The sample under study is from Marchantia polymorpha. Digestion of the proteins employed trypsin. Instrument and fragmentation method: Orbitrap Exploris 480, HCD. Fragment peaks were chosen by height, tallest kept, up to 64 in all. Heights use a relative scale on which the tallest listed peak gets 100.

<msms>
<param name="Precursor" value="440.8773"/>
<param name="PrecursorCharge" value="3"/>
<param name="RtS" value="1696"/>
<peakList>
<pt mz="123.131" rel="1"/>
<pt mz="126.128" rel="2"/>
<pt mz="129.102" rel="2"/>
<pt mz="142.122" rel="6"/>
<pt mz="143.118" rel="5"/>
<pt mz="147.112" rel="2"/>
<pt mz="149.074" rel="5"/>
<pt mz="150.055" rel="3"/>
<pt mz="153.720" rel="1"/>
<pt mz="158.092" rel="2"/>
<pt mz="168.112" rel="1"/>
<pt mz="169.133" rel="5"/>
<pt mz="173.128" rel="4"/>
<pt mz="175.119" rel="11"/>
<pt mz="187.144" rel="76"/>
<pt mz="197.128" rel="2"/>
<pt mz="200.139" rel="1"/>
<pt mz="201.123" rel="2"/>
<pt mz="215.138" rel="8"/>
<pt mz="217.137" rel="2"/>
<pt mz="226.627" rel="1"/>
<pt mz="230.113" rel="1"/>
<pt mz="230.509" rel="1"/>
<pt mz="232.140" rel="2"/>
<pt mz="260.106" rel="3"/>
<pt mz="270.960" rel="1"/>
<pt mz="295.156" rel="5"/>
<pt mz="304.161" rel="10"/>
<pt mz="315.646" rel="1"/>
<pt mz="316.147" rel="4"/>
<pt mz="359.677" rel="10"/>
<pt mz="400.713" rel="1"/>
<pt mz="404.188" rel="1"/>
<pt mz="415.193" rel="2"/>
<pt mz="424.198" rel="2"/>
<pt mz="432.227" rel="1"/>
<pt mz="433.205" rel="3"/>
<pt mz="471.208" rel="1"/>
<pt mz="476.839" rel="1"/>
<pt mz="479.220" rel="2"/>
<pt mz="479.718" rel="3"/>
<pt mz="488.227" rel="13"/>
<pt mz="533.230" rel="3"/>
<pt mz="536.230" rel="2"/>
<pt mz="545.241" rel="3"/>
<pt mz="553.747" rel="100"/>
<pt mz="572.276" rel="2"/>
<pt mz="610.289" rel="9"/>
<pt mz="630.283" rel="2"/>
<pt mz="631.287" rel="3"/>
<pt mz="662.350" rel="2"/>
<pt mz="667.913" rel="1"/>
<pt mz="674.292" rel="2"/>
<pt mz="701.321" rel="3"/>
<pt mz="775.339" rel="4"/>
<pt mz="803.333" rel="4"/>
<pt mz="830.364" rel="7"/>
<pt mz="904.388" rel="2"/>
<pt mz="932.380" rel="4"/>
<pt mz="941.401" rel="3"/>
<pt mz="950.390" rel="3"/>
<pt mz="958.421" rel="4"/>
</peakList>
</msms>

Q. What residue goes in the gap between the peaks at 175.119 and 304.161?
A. The residue mass of glutamate (E) is 129.043, which matches the gap of 129.042.

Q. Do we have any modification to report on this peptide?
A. None to report.

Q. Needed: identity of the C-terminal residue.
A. R (arginine).

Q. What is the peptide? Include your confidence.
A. TIMQEEREER - 0.99

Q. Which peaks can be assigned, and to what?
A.
m/z 175.12: y1
m/z 304.16: y2
m/z 433.21: y3
m/z 295.16: y4^2+
m/z 359.68: y5^2+
m/z 424.20: y6^2+
m/z 488.23: y7^2+
m/z 553.75: y8^2+
m/z 610.29: y9^2+
m/z 215.14: b2
m/z 158.09: y1-17
m/z 415.19: y3-18
m/z 572.28: y4-17
m/z 701.32: y5-17
m/z 830.36: y6-17
m/z 958.42: y7-17
m/z 479.22: y7-18^2+
m/z 479.72: y7-17^2+
m/z 197.13: b2-18
m/z 187.14: a2
m/z 260.11: int. MQ

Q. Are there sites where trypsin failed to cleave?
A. The sequence shows 1: after R7.

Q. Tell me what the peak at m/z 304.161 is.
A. The ion at m/z 304.161 is y2, corresponding to the last 2 residues (ER), charge 1+.

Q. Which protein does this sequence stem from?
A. DEAD-box RNA helicase (Mp_4g21330, A0AAF6BC97), residues 582 to 591; it is shared, with other genes numbering 1.

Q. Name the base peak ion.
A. That peak, m/z 553.747, is y8^2+: the last 8 residues (MQEEREER), charge 2+.